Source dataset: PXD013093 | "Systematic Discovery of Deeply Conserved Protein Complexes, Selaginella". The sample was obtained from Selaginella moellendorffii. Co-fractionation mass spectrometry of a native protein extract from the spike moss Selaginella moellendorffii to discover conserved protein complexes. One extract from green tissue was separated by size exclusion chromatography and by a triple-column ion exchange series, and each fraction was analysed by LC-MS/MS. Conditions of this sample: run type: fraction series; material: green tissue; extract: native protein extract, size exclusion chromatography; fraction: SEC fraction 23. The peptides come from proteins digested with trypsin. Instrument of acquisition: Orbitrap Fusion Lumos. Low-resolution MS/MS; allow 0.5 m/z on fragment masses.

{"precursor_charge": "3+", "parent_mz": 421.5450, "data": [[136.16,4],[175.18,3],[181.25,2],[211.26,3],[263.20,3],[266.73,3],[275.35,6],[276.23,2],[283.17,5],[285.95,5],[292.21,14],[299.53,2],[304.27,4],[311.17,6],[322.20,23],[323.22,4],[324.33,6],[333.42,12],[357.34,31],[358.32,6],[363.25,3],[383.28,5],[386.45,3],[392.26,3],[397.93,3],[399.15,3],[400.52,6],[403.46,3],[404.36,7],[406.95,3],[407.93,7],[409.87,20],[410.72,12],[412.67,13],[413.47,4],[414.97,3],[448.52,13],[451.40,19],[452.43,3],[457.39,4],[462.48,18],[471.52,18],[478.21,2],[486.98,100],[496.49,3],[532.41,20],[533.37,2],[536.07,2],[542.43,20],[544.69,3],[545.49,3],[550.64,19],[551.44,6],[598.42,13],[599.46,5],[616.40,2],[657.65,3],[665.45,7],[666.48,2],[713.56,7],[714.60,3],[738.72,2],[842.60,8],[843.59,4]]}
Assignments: 175.18 [y1], 322.20 [y2], 333.42 [y5^2], 357.34 [b6^2], 406.95 [y6^2], 451.40 [b4], 452.43 [b4 M+1], 462.48 [b8-H2O^2], 471.52 [b8^2], 532.41 [y4-H2O], 550.64 [y4], 551.44 [y4 M+1], 598.42 [b5], 599.46 [b5 M+1], 665.45 [y5], 666.48 [y5 M+1], 713.56 [b6], 714.60 [b6 M+1], 842.60 [b7], 843.59 [b7 M+1]
Match: SHILFDEVM[Oxidation]R, probability 0.98
Calculated monoisotopic mass: 1261.6125 Da | Share of listed intensity explained: 40% | Backbone bonds with an ion: 6 of 9 | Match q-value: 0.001 | Cleavage: one end was not made by the enzyme